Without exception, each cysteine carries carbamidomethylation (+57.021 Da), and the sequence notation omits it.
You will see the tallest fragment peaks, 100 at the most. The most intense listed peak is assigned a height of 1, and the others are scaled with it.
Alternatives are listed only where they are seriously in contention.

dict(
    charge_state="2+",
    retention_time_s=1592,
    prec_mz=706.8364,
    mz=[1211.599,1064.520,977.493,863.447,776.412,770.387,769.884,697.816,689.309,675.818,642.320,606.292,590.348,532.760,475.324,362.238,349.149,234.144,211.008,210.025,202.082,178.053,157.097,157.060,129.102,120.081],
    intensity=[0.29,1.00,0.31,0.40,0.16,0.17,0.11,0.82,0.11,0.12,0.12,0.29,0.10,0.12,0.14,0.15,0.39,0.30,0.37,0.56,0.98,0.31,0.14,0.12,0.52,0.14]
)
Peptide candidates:
#1 SNFSNSADDIKSK	0.99
Modifications: none; Elemental formula: C58H93N17O24; Monoisotopic mass: 1411.6579 Da; Intensity explained: 64%; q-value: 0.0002; Protein match: Chromobox protein homolog 5 (CBX5, P45973); Position in protein: 92-104; Residues whose order the peaks leave open: S1-N2, A7-D8, S12-K13
Interpreted peaks: {"234.144": "y2", "362.238": "y3", "475.324": "y4", "590.348": "y5", "776.412": "y7", "863.447": "y8", "977.493": "y9", "1064.520": "y10", "532.760": "y10^2", "1211.599": "y11", "606.292": "y11^2", "202.082": "b2", "349.149": "b3", "129.102": "y1-H2O", "120.081": "immonium F"}

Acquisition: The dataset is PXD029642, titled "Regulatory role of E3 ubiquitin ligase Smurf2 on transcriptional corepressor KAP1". Origin (species): Homo sapiens. The study asks how the E3 ubiquitin ligase SMURF2 binds, ubiquitinates and regulates the transcriptional corepressor KAP1. FLAG-KAP1 was co-expressed in HEK293T cells with wild-type SMURF2, catalytically inactive SMURF2 (CG) or an empty MYC vector. FLAG-KAP1 complexes were immunoprecipitated and analysed by mass spectrometry to define the KAP1 interactome and its ubiquitination. Experimental condition: strain: HEK293T; material: cells; genotype: FLAG-KAP1 overexpression. The digesting enzyme was trypsin. Measured on Q Exactive (HCD).